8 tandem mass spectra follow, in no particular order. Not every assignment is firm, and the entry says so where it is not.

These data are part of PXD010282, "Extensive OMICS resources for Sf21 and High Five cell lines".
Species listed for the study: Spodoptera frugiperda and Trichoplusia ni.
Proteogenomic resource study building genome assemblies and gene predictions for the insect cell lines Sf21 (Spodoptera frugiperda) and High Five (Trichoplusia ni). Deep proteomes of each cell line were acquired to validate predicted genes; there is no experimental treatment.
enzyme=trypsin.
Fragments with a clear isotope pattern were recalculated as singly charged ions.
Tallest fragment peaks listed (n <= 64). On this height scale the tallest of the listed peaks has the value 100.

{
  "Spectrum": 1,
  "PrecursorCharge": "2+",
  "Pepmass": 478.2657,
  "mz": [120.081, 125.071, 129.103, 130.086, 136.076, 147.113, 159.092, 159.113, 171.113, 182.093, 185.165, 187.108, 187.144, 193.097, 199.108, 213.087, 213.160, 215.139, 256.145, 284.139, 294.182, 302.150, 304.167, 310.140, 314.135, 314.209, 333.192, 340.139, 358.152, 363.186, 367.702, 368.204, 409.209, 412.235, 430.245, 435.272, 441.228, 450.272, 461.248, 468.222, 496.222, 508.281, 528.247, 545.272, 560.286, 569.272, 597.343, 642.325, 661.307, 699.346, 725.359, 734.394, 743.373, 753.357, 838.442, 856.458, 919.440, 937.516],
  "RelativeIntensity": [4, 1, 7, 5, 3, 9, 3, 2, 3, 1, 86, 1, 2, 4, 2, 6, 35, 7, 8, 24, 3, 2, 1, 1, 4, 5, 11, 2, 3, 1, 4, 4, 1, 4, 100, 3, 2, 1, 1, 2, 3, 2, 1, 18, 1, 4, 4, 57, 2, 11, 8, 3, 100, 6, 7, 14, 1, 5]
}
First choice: VITPDPWK
Probability: 0.99
Calculated mass: 954.5175 Da
Stretches of unproven order: none
Interpreted peaks:
129.103 → y1-H2O
130.086 → y1-NH3
147.113 → y1
159.092 → imm(W)
171.113 → int(TP-CO)
185.165 → a2
187.144 → int(IT-CO)
199.108 → int(TP)
213.087 → int(PD)
213.160 → b2
215.139 → int(IT)
256.145 → int(PW-CO)
284.139 → int(PW)
310.140 → int(PDP)
314.135 → int(TPD)
314.209 → b3
333.192 → y2
363.186 → y6-H2O++
412.235 → y3-H2O
430.245 → y3
496.222 → int(PDPW)
508.281 → b5-H2O
528.247 → y4-NH3
545.272 → y4
642.325 → y5
725.359 → y6-H2O
743.373 → y6
838.442 → y7-H2O
856.458 → y7

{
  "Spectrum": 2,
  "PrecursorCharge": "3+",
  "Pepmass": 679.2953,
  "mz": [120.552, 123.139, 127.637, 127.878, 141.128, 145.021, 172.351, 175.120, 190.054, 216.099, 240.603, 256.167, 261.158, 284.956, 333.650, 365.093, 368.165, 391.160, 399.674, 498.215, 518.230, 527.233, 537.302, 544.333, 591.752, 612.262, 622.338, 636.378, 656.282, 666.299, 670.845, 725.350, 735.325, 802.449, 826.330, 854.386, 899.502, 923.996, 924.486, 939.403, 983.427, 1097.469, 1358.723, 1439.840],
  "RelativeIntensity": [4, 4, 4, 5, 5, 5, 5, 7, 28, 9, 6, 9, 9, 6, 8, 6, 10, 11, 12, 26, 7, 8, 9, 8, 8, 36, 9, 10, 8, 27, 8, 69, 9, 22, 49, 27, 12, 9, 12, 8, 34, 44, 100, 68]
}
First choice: QRHEDC[+57.0215]LNEELNYC[+57.0215]R
Probability: 0.99
Calculated mass: 2034.8636 Da
Stretches of unproven order: Q1-D5, Y13-C14
Interpreted peaks:
175.120 → y1
333.650 → b5++
498.215 → y3
518.230 → b8-H2O++
527.233 → b8++
591.752 → b9++
612.262 → y4
656.282 → b10++
666.299 → b5
725.350 → y5
826.330 → b6
854.386 → y6
939.403 → b7
983.427 → y7
1097.469 → y8

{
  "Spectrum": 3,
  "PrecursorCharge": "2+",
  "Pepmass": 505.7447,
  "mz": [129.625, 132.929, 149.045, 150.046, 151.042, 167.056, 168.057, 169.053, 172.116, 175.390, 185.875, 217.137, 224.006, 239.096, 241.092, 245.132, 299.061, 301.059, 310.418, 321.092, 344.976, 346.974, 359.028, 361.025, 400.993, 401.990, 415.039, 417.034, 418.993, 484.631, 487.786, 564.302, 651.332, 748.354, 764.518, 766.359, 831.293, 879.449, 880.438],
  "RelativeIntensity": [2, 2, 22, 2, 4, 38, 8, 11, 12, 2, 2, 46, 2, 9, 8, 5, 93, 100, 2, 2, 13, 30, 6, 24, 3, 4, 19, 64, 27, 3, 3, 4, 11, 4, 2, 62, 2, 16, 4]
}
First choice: MLDSASTSAK
Probability: 0.90
Calculated mass: 1009.4750 Da
Stretches of unproven order: A5-K10
Interpreted peaks:
217.137 → a2
245.132 → b2
564.302 → y6
651.332 → y7
748.354 → y8-H2O
766.359 → y8
879.449 → y9

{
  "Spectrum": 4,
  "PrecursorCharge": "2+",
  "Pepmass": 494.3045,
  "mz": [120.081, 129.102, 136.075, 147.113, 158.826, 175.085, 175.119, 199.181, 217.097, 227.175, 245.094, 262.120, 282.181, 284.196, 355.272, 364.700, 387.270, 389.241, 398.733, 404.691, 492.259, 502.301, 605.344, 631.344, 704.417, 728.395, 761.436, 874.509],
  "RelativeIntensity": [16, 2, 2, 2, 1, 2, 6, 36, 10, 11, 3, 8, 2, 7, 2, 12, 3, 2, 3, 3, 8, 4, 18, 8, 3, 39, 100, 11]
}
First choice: IIGVLSMVR
Probability: 0.99
Calculated mass: 986.5947 Da
Stretches of unproven order: S6-V8
Interpreted peaks:
175.119 → y1
199.181 → a2
227.175 → b2
284.196 → b3
492.259 → y4
605.344 → y5
704.417 → y6
761.436 → y7
874.509 → y8

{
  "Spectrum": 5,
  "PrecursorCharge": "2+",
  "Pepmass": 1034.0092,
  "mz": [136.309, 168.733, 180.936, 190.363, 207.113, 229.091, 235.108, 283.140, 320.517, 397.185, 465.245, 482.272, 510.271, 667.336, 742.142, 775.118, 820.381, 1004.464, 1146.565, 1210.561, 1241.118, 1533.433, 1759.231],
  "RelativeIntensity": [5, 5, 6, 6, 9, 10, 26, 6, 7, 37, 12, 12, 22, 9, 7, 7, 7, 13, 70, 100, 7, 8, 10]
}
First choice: SFIPANNIPM[+15.9949]GLEIYEDK
Probability: 0.60
Interpreted peaks:
207.113 → a2
235.108 → b2
283.140 → int(PAN)
397.185 → int(PANN)
510.271 → int(PANNI)
667.336 → y5
1146.565 → y10-CH4SO
1210.561 → y10

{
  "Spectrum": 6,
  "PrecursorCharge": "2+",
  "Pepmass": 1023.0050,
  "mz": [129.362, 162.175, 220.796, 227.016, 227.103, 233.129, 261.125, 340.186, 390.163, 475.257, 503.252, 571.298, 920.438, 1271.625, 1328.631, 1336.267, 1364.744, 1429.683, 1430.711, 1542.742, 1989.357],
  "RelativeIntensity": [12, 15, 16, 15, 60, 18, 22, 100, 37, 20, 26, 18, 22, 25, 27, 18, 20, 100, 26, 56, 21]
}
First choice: YPELITGFVC[+57.0215]QNIDTFK
Probability: 0.90
Calculated mass: 2043.9976 Da
Stretches of unproven order: Y1-P2, F8-K17
Interpreted peaks:
227.103 → int(PE)
233.129 → a2
261.125 → b2
340.186 → int(PEL)
390.163 → b3
475.257 → a4
503.252 → b4
1271.625 → y10
1328.631 → y11
1429.683 → y12
1542.742 → y13

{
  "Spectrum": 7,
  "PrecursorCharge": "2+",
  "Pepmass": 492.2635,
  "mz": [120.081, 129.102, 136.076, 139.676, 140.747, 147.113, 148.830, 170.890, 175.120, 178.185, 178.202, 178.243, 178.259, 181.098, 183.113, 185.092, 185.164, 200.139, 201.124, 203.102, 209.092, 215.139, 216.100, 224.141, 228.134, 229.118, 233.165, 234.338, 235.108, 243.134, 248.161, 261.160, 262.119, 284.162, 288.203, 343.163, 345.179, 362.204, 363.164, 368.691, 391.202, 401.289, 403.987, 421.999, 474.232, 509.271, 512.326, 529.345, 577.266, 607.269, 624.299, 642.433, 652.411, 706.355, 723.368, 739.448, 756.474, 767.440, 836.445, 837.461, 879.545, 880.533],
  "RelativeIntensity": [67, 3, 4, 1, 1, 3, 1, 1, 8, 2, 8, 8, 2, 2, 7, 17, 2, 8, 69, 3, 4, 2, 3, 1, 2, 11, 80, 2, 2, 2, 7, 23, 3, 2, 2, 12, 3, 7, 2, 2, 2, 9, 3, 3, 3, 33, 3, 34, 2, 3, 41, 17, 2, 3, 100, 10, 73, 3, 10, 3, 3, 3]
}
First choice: FLVDFNTK
Probability: 0.99
Calculated mass: 982.5124 Da
Stretches of unproven order: none
Interpreted peaks:
120.081 → imm(F)
129.102 → y1-H2O
147.113 → y1
216.100 → int(NT)
233.165 → a2
248.161 → y2
261.160 → b2
262.119 → int(FN)
345.179 → y3-NH3
362.204 → y3
363.164 → int(FNT)
509.271 → y4
607.269 → y5-NH3
624.299 → y5
723.368 → y6
836.445 → y7

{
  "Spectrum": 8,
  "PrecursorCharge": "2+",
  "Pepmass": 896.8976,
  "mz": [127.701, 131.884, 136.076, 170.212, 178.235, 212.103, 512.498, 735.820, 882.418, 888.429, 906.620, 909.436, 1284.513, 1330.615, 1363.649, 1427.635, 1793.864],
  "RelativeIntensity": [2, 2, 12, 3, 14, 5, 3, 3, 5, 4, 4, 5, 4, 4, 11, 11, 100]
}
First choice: AMYPNSGYSAETGGIM[+15.9949]K
Probability: 0.60
Interpreted peaks:
136.076 → imm(Y)
909.436 → y9
1330.615 → y13
1363.649 → y14-CH4SO
1427.635 → y14